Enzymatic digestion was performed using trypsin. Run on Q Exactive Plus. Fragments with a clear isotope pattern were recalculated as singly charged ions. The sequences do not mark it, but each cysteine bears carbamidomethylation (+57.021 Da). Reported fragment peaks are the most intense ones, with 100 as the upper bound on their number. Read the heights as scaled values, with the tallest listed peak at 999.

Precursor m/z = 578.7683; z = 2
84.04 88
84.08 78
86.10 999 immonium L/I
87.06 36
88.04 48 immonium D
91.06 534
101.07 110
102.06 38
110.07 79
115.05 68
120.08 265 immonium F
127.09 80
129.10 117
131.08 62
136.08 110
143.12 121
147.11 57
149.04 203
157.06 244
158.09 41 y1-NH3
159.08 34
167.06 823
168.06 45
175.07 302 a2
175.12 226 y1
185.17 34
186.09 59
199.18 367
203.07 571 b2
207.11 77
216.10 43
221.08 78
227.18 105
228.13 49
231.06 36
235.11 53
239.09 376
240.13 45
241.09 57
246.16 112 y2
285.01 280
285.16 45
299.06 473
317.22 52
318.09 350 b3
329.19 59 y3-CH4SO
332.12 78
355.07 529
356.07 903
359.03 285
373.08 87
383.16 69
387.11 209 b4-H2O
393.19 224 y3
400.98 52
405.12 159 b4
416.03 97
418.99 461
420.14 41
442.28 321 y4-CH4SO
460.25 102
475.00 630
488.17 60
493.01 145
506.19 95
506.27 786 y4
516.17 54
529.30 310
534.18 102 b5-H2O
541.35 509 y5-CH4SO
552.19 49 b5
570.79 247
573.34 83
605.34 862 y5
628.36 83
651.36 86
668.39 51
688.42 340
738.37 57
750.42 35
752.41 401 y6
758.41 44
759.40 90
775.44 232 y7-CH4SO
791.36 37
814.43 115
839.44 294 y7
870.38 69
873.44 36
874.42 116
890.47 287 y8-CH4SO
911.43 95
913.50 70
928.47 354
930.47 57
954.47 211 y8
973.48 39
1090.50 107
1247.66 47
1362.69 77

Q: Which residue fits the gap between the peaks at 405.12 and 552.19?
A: Measured gap 147.07 versus residue mass 147.07: a match to phenylalanine (F).

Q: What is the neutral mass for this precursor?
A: In daltons, 1155.522, from (m/z − 1.00728) × 2.

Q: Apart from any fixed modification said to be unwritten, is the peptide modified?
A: Yes, it is modified: oxidation on M8.

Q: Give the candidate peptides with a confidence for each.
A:
1. SDDSFVIM[Oxidation]AR - 99%

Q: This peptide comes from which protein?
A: 2-methylisocitrate lyase (prpB, A0A0C6FFS5), residues 151 to 160 (shared; other genes: 1).

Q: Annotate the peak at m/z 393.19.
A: m/z 393.19 = y3; the last 3 residues (MAR), charge 1+.

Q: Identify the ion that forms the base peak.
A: Identity of m/z 86.10: immonium L/I - the immonium ion of leucine or isoleucine.